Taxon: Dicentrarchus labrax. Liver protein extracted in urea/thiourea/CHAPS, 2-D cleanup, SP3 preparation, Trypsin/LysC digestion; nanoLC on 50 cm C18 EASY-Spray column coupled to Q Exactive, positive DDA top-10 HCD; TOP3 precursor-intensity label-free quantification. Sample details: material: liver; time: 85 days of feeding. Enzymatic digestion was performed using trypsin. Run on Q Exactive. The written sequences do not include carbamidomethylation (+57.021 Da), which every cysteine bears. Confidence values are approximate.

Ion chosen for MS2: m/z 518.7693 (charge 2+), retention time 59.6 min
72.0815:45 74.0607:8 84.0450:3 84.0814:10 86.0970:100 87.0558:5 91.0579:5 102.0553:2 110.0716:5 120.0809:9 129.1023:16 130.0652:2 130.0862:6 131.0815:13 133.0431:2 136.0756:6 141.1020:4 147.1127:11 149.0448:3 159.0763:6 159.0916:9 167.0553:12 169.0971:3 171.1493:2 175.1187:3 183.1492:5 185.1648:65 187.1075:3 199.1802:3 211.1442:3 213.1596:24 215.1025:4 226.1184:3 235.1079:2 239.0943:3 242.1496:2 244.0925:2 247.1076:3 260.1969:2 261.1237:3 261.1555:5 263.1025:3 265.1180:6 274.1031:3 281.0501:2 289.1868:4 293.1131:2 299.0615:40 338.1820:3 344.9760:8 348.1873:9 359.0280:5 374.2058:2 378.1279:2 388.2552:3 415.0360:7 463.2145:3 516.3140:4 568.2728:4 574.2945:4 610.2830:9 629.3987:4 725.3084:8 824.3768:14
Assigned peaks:
| m/z | ion |
|---|---|
| 72.0815 | imm V |
| 84.0814 | imm K-NH3 |
| 86.0970 | imm L/I |
| 87.0558 | imm N |
| 120.0809 | imm F |
| 129.1023 | y1-H2O |
| 130.0862 | y1-NH3 |
| 147.1127 | y1 |
| 185.1648 | a2 |
| 187.1075 | int VD-CO |
| 213.1596 | b2 |
| 215.1025 | int VD |
| 235.1079 | int DF-CO |
| 261.1555 | y2 |
| 263.1025 | int DF |
| 348.1873 | y3 |
| 378.1279 | int DFD |
| 463.2145 | y4 |
| 610.2830 | y5 |
| 725.3084 | y6 |
| 824.3768 | y7 |
Possible sequences:
* LVVDFDSNK (0.99)
Modified residues: none | Elemental formula: C46H73N11O16 | Calculated monoisotopic mass: 1035.5237 Da | Precursor error: +0.4 ppm | Cleavages seen: 7 of 8 | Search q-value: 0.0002